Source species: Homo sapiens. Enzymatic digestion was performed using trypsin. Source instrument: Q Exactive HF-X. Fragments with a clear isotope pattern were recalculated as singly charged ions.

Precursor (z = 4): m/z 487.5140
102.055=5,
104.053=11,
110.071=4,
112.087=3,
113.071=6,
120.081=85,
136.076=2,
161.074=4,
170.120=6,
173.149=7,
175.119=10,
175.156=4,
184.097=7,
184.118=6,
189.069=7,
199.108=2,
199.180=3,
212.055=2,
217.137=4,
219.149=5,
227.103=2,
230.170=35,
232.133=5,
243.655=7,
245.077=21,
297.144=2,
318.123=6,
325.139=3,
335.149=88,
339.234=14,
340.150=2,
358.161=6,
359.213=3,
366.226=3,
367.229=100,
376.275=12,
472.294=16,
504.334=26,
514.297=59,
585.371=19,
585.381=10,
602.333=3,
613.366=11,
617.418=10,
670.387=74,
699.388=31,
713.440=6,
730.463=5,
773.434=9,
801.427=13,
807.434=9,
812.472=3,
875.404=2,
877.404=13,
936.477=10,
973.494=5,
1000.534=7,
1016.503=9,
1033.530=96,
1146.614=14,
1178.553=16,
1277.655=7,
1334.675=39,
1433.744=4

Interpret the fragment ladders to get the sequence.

The neutral mass of the precursor (m/z 487.5140, 4+) is 1946.027 Da.

y series (read from the C-terminus; start 19.018, water plus a proton):
y1 175.119: +156.101 = R
y2 335.149: +160.030 = C(+57.02)
y4 807.434: +472.285 = perhaps D + K(+229.16) (order unknown)
y5 936.477: +129.043 = E
y6 1033.530: +97.053 = P
y7 1146.614: +113.084 = L/I
y8 1277.655: +131.041 = M
y9 1334.675: +57.020 = G
y10 1433.744: +99.069 = V
Intact peptide (MH+) less the final y ion: 513.29 = perhaps F + H, after taking off the terminal +229.16 (order unknown)

Take a proton (1.007) as the start and read the b series from the N-terminus:
b1 367.229: +366.222 = H with the terminal +229.16
b2 514.297: +147.068 = F
b3 613.366: +99.069 = V
b4 670.387: +57.021 = G
b5 801.427: +131.040 = M

Result: [TMT6plex]-HFVGMLPE(472.285 Da)C[Carbamidomethyl]R, incomplete where a mass is shown. Any L could be I.

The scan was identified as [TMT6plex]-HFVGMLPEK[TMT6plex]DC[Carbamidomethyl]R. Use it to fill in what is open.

K[TMT6plex]D weighs 472.285, for the gap of 472.285.
Its calculated mass is 1946.027 Da, and the precursor gives 1946.027.

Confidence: firm
Interpreted peaks: 102.055: imm(E), 104.053: imm(M), 110.071: imm(H), 112.087: imm(R-NH3), 120.081: imm(F), 161.074: internal-GM-CO, 175.119: y1, 184.118: b1^2, 189.069: internal-GM, 199.108: internal-PE-CO, 227.103: internal-PE, 230.170: whole tag, 318.123: y2-NH3, 335.149: y2, 339.234: a1, 367.229: b1, 514.297: b2, 585.371: a3, 602.333: internal-EK[TMT6plex]D, 613.366: b3, 670.387: b4, 699.388: internal-PEK[TMT6plex]D, 773.434: a5, 801.427: b5, 807.434: y4, 936.477: y5, 1016.503: y6-NH3, 1033.530: y6, 1146.614: y7, 1277.655: y8, 1334.675: y9, 1433.744: y10